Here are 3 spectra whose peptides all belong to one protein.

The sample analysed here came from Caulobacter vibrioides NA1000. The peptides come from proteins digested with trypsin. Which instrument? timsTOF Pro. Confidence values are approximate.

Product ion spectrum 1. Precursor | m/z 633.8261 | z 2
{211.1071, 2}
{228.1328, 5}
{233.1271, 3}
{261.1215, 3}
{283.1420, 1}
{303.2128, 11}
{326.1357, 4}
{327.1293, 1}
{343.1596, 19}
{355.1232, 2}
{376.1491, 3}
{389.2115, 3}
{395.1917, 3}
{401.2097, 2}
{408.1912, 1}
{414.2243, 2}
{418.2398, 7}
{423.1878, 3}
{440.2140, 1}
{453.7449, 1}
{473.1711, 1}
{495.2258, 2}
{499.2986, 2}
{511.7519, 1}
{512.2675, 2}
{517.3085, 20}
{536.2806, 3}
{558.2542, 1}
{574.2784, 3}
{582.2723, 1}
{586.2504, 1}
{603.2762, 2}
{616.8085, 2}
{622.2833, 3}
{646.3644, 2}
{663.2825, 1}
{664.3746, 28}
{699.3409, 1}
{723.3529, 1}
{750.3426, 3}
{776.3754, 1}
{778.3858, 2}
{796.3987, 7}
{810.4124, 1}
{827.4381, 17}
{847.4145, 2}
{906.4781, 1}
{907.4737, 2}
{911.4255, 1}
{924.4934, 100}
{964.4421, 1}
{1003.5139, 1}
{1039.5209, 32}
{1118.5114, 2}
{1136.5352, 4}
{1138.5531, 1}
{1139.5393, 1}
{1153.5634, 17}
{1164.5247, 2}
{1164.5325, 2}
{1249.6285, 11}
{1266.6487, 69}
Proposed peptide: LNDPYFVDRK [99%]
Peak assignments: b2-NH3 211.1071 | b2 228.1328 | internal-PY-CO 233.1271 | internal-PY 261.1215 | y2 303.2128 | b3-NH3 326.1357 | internal-NDP 327.1293 | b3 343.1596 | internal-DPY 376.1491 | y3-NH3 401.2097 | internal-PYF 408.1912 | y6++ 414.2243 | y3 418.2398 | b4-NH3 423.1878 | b4 440.2140 | y7-H2O++ 453.7449 | y4-H2O 499.2986 | y8-NH3++ 511.7519 | y4 517.3085 | b5-NH3 586.2504 | b5 603.2762 | internal-PYFVD 622.2833 | y5-H2O 646.3644 | y5 664.3746 | b6 750.3426 | internal-PYFVDR 778.3858 | y6-NH3 810.4124 | y6 827.4381 | y7-H2O 906.4781 | y7-NH3 907.4737 | y7 924.4934 | b8 964.4421 | y8 1039.5209 | y9-NH3 1136.5352 | y9 1153.5634 | p 1266.6487

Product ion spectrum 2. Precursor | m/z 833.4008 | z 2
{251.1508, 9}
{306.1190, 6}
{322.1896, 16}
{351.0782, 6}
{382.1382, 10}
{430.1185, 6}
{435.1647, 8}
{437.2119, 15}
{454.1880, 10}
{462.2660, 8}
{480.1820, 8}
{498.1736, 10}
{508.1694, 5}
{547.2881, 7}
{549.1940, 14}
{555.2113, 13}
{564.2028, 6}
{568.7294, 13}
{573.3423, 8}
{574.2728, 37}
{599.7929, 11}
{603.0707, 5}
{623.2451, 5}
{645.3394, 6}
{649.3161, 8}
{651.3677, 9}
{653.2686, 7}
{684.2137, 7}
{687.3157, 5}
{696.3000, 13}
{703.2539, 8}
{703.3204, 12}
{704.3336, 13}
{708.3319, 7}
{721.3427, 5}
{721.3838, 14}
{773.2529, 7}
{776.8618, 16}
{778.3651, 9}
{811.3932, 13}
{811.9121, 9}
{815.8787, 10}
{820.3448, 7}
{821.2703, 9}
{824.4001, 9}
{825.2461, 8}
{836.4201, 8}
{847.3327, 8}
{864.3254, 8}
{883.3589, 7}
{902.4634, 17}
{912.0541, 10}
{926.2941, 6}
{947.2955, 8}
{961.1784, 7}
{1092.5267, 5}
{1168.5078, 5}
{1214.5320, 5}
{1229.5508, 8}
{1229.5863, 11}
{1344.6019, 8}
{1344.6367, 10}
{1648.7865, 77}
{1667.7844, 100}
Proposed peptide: LHADHEQNASTSTVR [99%]
Peak assignments: b2 251.1508 | b3 322.1896 | internal-DHE 382.1382 | b4 437.2119 | y4 462.2660 | b5 574.2728 | b6 703.3204 | y13++ 708.3319 | y7 721.3838 | y14++ 776.8618 | p-H2O++ 824.4001 | y10 1092.5267 | y11 1229.5863 | y12 1344.6019

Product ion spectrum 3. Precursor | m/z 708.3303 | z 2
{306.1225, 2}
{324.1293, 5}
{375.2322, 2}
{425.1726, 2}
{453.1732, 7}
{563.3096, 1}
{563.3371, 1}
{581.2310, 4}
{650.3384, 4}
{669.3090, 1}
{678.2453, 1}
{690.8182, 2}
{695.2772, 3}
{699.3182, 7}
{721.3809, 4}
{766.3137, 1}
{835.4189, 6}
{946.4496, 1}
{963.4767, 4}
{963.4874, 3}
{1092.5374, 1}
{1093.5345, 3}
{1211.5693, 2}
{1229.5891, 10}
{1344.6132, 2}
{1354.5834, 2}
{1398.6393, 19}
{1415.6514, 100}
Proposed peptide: ADHEQNASTSTVR [99%]
Peak assignments: b3-H2O 306.1225 | b3 324.1293 | y3 375.2322 | b4 453.1732 | y5 563.3096 | b5 581.2310 | y6 650.3384 | b6-NH3 678.2453 | b6 695.2772 | p-H2O++ 699.3182 | y7 721.3809 | b7 766.3137 | y8 835.4189 | y9-NH3 946.4496 | y9 963.4874 | y10 1092.5374 | y11-H2O 1211.5693 | y11 1229.5891 | y12 1344.6132 | p 1415.6514

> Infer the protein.
Citrate synthase (CCNA_01983, A0A0H3C985).

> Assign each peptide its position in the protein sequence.
LHADHEQNASTSTVR (225-239), ADHEQNASTSTVR (227-239), LNDPYFVDRK (346-355).

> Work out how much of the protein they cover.
25/426 residues (6%).